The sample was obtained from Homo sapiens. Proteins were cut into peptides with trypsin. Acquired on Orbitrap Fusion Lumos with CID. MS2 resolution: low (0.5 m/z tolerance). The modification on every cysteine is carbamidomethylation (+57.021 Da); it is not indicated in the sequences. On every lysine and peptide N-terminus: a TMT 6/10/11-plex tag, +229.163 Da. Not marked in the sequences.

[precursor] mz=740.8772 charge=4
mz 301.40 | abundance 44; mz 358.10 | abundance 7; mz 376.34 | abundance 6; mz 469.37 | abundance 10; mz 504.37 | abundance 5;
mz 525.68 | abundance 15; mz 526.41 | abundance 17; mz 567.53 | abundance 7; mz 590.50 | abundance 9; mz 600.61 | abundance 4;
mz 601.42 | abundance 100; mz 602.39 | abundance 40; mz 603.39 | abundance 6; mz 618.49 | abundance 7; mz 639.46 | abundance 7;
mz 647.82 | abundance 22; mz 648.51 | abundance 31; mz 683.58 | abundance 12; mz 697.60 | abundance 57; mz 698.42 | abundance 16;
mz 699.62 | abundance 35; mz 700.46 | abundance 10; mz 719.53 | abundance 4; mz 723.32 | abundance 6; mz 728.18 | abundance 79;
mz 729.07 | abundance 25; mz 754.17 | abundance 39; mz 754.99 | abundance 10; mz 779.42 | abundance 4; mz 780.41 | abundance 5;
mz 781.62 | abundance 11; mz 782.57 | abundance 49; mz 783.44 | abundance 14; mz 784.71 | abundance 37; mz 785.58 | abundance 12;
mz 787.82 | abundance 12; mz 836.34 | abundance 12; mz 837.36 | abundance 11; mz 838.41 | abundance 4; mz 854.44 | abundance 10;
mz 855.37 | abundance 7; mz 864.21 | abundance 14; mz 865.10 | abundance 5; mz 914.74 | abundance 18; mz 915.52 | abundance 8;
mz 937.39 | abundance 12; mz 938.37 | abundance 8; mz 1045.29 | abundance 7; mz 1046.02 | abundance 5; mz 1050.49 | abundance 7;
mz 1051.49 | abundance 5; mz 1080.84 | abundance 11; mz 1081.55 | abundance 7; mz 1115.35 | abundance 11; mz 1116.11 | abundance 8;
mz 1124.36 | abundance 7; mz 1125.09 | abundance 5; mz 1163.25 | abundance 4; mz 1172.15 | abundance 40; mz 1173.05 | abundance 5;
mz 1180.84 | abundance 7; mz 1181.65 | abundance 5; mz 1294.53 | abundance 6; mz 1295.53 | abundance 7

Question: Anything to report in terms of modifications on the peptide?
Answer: No.

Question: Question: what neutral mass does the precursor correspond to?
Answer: The m/z less the proton mass (1.00728), all multiplied by 4, is 2959.480 Da.

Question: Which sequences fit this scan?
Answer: GCDNNFIEDVLGYTNFASIPQK
Probability: 0.99

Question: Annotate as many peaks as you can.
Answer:
301.40 y3++
376.34 y1+
469.37 b6++
504.37 y2+
567.53 y8++
590.50 b8++
601.42 y3+
602.39 y3+ isotope
647.82 b9++
699.62 y10++
728.18 y11++
754.17 b11++
782.57 b12++
784.71 y12++
854.44 y6-H2O+
864.21 b13++
914.74 b14++
937.39 b6+
938.37 b6+ isotope
1050.49 b7+
1051.49 b7+ isotope
1080.84 b17++
1180.84 b19++
1294.53 b9+

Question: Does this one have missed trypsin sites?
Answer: No missed cleavages.

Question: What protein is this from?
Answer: Protein transport protein Sec24B (SEC24B, O95487), residues 1174 to 1195.

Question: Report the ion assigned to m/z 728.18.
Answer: The ion y11++ accounts for m/z 728.18: the last 11 residues (GYTNFASIPQK), charge 2+.

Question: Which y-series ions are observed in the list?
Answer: y1, y2, y3, y8, y10, y11 and y12.